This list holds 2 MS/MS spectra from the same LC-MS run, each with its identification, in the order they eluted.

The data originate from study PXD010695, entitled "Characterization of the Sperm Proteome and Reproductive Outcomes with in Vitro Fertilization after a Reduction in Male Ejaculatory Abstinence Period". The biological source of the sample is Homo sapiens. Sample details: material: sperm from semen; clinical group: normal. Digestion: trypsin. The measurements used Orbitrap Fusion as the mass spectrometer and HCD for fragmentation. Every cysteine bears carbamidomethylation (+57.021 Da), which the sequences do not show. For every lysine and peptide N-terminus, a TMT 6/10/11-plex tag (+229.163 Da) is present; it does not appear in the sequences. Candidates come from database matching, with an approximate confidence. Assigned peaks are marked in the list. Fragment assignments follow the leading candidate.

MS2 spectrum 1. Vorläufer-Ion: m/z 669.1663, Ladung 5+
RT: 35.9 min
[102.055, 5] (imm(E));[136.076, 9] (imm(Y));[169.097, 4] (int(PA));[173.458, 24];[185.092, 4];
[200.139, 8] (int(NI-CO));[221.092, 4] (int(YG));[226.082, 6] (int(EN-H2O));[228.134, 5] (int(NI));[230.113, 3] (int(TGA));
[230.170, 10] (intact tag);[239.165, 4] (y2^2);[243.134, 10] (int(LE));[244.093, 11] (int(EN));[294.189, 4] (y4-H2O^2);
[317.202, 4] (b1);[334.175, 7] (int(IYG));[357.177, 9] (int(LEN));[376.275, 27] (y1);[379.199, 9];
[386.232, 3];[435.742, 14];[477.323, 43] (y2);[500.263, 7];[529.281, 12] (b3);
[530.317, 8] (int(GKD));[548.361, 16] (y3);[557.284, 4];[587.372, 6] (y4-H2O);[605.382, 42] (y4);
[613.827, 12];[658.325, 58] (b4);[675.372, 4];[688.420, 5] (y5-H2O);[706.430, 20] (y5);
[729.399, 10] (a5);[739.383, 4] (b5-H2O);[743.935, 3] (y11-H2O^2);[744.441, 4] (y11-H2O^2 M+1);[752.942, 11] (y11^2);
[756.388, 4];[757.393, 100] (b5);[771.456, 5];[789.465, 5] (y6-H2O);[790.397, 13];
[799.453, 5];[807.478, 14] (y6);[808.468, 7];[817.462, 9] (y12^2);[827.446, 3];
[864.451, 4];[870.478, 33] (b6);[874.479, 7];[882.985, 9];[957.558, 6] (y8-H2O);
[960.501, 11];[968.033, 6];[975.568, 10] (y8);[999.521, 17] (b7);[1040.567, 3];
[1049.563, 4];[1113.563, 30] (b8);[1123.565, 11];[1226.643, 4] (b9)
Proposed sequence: SPDEVLENIYGLM[Oxidation]EGKDPATTGATK isolated at M+2
Confidence: probable, 90%

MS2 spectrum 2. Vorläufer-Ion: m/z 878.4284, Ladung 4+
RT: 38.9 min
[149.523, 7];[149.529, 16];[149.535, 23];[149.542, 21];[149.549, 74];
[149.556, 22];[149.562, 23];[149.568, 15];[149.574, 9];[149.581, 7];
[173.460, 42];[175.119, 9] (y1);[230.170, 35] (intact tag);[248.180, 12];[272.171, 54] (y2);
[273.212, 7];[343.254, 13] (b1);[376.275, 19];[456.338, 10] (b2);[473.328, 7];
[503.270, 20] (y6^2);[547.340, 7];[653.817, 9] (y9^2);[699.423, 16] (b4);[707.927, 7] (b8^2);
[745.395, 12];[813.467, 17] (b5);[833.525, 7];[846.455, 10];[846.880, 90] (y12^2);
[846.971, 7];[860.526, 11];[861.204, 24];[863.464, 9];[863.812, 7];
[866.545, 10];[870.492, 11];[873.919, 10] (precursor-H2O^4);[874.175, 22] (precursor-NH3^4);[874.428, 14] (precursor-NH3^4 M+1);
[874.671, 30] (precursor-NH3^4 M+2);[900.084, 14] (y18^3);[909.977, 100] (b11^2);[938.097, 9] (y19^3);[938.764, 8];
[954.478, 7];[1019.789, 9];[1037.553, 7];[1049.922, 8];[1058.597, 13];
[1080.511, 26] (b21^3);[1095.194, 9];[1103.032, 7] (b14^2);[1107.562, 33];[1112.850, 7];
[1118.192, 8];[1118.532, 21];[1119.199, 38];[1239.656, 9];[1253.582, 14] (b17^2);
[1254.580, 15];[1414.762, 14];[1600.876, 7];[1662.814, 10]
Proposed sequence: LLNENPFKCEDPCEGEN[Deamidated]KCSEPR
Confidence: probable, 90%